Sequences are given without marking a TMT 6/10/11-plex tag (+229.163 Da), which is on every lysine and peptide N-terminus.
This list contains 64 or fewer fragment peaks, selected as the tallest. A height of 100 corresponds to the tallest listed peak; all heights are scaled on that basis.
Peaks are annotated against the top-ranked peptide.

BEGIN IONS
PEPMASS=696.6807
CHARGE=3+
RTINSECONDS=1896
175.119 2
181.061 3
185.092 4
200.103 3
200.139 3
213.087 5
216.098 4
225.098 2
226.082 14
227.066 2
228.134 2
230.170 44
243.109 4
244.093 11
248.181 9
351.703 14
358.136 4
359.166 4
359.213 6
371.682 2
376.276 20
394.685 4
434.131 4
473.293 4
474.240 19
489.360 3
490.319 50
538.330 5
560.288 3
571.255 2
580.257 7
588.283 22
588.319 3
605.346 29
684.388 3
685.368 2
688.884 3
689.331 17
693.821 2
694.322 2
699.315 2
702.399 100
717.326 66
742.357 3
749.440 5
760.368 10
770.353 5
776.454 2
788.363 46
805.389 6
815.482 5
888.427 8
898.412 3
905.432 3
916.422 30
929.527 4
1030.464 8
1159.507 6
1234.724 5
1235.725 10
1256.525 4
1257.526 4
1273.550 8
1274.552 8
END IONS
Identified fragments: y4 at 702.399, b4 at 717.326, y2 at 490.319, b5 at 788.363, tag ion at 230.170, b6 at 916.422, y3 at 605.346, b3 at 588.283, y1 at 376.276, b2 at 474.240, a4 at 689.331, y4^2 at 351.703, int(NE-18) at 226.082, int(NE) at 244.093, a5 at 760.368, b7 at 1030.464, b9 isotope at 1274.552, a6 at 888.427, b9 at 1273.550, b1 at 359.213, b8 at 1159.507, y5 at 815.482, int(PD) at 213.087, b5-18 at 770.353, int(QN) at 243.109, y2-17 at 473.293, int(NEN) at 358.136, int(PD-28) at 185.092, int(NE-28) at 216.098, b9-17 isotope at 1257.526, y6 at 929.527, b9-17 at 1256.525, y4-18 at 684.388, int(AQ) at 200.103, y3-17 at 588.319, b6-18 at 898.412, a3 at 560.288, int(NL-28) at 200.139, y4-17 at 685.368, b4-18 at 699.315, int(NL) at 228.134, b3-17 at 571.255
Candidate sequences:
1) EDNEAQNENLPDNK, very strong, 99%
Formula: C80[13C]8H140N22[15N]2O34
Precursor mass error: +1.4 ppm
Protein: Rhea, isoform B (rhea, Q9VSL8)
Organism: Drosophila melanogaster
Precursor neutral mass: 2087.020 Da
Residues the ladder does not order: none

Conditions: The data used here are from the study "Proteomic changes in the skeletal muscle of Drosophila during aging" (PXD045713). The material is from Drosophila melanogaster. Sample details: run type: fraction series; strain: w1118; material: thorax (skeletal muscle), male; mixed conditions: age 1 week and 8 weeks; fraction: 13. Proteins were digested with trypsin. How were the spectra acquired? On Orbitrap Fusion, using HCD.